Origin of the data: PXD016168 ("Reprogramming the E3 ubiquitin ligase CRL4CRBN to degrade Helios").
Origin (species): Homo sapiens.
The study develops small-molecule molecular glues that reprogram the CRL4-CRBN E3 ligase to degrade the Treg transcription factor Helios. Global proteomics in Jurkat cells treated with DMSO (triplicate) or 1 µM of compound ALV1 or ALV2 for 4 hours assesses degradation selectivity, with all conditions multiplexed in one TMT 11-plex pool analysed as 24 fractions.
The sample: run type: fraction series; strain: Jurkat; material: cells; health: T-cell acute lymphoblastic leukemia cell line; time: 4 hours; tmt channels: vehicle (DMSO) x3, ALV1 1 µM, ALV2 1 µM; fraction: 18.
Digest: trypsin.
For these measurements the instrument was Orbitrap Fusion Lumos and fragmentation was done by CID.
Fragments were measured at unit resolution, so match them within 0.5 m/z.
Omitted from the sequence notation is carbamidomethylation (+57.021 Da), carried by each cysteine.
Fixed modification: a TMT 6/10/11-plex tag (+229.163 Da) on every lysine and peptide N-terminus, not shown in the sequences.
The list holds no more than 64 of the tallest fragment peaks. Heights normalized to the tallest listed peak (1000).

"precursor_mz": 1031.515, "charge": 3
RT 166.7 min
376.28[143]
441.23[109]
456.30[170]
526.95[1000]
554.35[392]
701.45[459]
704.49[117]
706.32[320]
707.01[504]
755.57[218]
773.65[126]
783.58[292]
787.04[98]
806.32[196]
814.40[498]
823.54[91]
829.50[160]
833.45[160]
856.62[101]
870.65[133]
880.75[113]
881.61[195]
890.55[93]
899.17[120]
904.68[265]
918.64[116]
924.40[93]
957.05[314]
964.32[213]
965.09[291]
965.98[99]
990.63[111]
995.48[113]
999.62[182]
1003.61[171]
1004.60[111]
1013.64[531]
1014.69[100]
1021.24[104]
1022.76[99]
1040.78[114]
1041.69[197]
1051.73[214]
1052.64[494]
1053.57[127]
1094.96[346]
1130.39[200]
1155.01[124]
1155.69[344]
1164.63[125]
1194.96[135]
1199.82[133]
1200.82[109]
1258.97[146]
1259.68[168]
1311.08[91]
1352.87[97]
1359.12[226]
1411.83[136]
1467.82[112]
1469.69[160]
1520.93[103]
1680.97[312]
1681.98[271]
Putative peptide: RSPN[Deamidated]VPGDFPDCPAGMLFAEEQAK (0.85); or another sequence or form (0.15)
Modifications: deamidation on N4
Formula: C130[13C]8H212N32[15N]2O42S2
Monoisotopic mass: 3091.5149 Da
Explained intensity: 30%
Cleavages seen: 13 of 23
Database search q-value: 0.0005
Observed mass: 3091.523 Da
Stretches of unproven order: R1-S2, P3-V5, G7-D11, P13-A14, G15-M16, Q22-A23
Ions assigned: 376.28 -> y1; 456.30 -> b2-NH3; 704.49 -> y4; 707.01 -> b11^2; 787.04 -> b12^2; 833.45 -> y5; 881.61 -> b6; 904.68 -> y6; 965.09 -> b16^2; 1051.73 -> y7; 1094.96 -> b18^2; 1155.01 -> y19^2; 1164.63 -> y8; 1259.68 -> b21^2; 1311.08 -> y22^2; 1352.87 -> y10; 1359.12 -> b23^2; 1520.93 -> y12; 1680.97 -> y13; 1681.98 -> y13 iso1